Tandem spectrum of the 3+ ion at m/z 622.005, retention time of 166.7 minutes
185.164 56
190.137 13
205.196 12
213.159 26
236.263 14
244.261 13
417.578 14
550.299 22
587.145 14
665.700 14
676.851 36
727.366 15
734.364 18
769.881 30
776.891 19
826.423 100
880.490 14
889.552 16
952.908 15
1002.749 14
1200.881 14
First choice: LVLADVDRGFIDFERV
Chance of being right: 90%
Modified residues: none; Calculated monoisotopic mass: 1862.9890 Da; Matched intensity: 59%; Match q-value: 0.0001; Protein match: Ribonuclease II family protein (CT1000, Q8KDP5); Residues: 472-487; Organism: Chlorobaculum tepidum; Residues whose order the peaks leave open: L1-V2, V6-D12, F13-V16
Fragment ions:
550.30 → y4
676.85 → y11 2+
734.36 → y12 2+
769.88 → y13 2+
826.42 → y14 2+
213.16 → b2
185.16 → a2

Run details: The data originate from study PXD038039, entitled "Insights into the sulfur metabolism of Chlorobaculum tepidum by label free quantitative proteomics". Species of origin: Chlorobaculum tepidum TLS. Sample details: material: whole cell lysate; time: 40 hours post incubation. The proteins were cleaved with trypsin. Fragmentation by HCD.